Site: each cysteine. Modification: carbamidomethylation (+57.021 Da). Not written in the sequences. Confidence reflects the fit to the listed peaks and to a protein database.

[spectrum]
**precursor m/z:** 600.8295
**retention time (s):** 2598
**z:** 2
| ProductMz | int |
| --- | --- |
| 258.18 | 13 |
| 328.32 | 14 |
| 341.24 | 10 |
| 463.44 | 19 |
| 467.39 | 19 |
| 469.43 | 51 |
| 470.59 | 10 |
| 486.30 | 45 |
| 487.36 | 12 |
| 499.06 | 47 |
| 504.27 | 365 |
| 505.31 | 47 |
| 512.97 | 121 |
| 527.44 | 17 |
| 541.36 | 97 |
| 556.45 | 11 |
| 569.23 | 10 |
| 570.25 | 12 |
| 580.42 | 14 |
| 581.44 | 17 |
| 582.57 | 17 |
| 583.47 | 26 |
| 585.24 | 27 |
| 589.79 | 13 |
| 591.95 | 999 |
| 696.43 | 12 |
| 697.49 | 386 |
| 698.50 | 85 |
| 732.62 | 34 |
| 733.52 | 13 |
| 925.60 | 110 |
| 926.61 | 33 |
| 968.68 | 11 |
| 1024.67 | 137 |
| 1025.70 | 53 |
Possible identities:
1. KNLIEVPMVGT, fairly high
Modified residues: none
Intensity explained: 91%
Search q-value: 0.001
From protein: Small ribosomal subunit protein uS5 (rpsE, P21467)
Protein positions: 69-79
Explained peaks: 504.27 is y5, 732.62 is y7 +EV, 469.43 is b4, 697.49 is b6 +EV, 925.60 is b8 +PM, 1024.67 is b9 +V, 512.97 is b9²⁺, 541.36 is b10²⁺ +G, 486.30 is y5-H2O, 585.24 is y6-H2O, 580.42 is b5-H2O, 591.95 is prec-H2O²⁺, 470.59 is b4 M+1, 487.36 is y5-H2O M+1, 505.31 is y5 M+1, 698.50 is b6 M+1, 733.52 is y7 M+1, 926.61 is b8 M+1, 1025.70 is b9 M+1

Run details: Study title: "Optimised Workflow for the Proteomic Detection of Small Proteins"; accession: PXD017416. Sample origin: Bacillus subtilis subsp. subtilis str. 168. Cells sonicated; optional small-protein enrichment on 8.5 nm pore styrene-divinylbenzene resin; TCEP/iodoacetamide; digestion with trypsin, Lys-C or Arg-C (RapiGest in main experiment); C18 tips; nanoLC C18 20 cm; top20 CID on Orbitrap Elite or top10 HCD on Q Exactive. Sample details: strain: 168 trp+; material: cells (intracellular proteins); extract: Arg-C digest; method: LTQ Orbitrap Elite, CID. Protease: trypsin. The spectra were recorded with CID fragmentation. Fragment masses are of low resolution, good to about 0.5 m/z.